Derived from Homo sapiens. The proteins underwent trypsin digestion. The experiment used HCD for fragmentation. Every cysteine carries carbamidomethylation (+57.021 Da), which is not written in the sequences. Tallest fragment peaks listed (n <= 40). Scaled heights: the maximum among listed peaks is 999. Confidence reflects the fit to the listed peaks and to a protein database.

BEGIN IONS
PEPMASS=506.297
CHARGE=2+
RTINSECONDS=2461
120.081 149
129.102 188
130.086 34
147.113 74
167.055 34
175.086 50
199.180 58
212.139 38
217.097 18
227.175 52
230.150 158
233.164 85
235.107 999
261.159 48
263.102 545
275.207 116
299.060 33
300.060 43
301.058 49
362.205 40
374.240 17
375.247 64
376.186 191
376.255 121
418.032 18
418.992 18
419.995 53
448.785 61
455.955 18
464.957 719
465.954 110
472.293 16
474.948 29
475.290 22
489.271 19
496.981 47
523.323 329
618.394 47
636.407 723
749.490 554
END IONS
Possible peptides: {"DFILFTKK": 0.99}
Calculated monoisotopic mass: 1010.5801 Da
Precursor neutral mass: 1010.579 Da
Order not shown by the fragments: none
Fragment ions: 147.113: y1, 275.207: y2, 376.255: y3, 523.323: y4, 636.407: y5, 749.490: y6, 375.247: y6++, 448.785: y7++, 263.102: b2, 376.186: b3, 489.271: b4, 129.102: y1-H2O, 130.086: y1-NH3, 618.394: y5-H2O, 235.107: a2, 199.180: internal IL-CO, 212.139: internal TK-H2O, 227.175: internal IL, 230.150: internal TK, 233.164: internal FI-CO, 261.159: internal FI, 362.205: internal LFT, 374.240: internal FIL, 475.290: internal ILFT, 120.081: imm. F